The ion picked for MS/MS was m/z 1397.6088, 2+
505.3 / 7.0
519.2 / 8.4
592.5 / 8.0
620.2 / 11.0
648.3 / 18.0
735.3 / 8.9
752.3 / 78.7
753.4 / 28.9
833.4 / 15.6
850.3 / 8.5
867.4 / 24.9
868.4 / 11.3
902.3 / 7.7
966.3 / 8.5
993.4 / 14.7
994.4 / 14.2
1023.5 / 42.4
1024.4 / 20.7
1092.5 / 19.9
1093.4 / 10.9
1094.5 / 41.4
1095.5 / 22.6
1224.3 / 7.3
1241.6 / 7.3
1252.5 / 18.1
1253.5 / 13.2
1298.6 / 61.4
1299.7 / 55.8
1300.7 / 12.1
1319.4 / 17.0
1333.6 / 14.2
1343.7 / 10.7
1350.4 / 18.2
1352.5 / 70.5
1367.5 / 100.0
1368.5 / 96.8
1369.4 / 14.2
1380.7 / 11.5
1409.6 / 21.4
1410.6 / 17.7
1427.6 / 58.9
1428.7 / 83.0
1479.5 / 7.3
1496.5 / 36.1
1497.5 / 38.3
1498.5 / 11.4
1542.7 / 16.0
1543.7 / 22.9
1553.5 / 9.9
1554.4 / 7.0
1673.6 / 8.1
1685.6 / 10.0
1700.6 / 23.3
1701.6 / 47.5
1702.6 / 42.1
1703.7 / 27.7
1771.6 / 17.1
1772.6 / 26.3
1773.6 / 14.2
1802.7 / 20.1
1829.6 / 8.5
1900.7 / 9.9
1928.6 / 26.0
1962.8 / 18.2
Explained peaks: y2 505.3, y3 592.5, y4 752.3, y5 867.4, y6 966.3, y7 1023.5, y8 1094.5, y9 1241.6, y10 1298.6, y11 1427.6, y12 1542.7, y13 1702.6, b2 519.2, b3 648.3, b5 833.4, b6 993.4, b7 1092.5, b8 1252.5, b9 1367.5, b10 1496.5, b11 1553.5, b12 1700.6, b13 1771.6, y4-NH3 735.3, y5-NH3 850.3, y11-H2O 1409.6, y13-NH3 1685.6, b9-NH3 1350.4, b10-NH3 1479.5, a3 620.2, a8 1224.3, y4 iso1 753.4, y5 iso1 868.4, y7 iso1 1024.4, b7 iso1 1093.4, y8 iso1 1095.5, b8 iso1 1253.5, y10 iso1 1299.7, b9 iso1 1368.5, b10 iso1 1497.5, b11 iso1 1554.4, y13 iso1 1703.7
Proposed peptides:
#1 (tmt)-C(cam)EEGQC(cam)VC(cam)DEGFAGVDC(cam)SEK(tmt) | 0.99
Mods: a TMT 6/10/11-plex tag on the N-terminus, carbamidomethylation on C1, carbamidomethylation on C6, carbamidomethylation on C8, carbamidomethylation on C17 and a TMT 6/10/11-plex tag on K20; Molecular formula: C106[13C]8H178N28[15N]2O43S4; Calculated mass: 2793.1756 Da; Precursor mass error: +9.8 ppm; Share of listed intensity explained: 69%; Cleavages seen: 16 of 19; Taxon: Homo sapiens; Stretches of unproven order: C1-E2, G4-Q5, E19-K20

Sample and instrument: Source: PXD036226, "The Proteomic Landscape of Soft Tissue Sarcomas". The sample was prepared from Homo sapiens. Conditions of this sample: material: formalin-fixed paraffin-embedded tumour tissue; clinical group: soft tissue sarcoma; mixed: 10 sarcoma patient samples plus pooled reference; fraction: high-pH fraction 04. Protease: trypsin. Fragment spectra were generated by CID and measured on Orbitrap Fusion Lumos. Expect fragment mass errors of up to 0.5 m/z.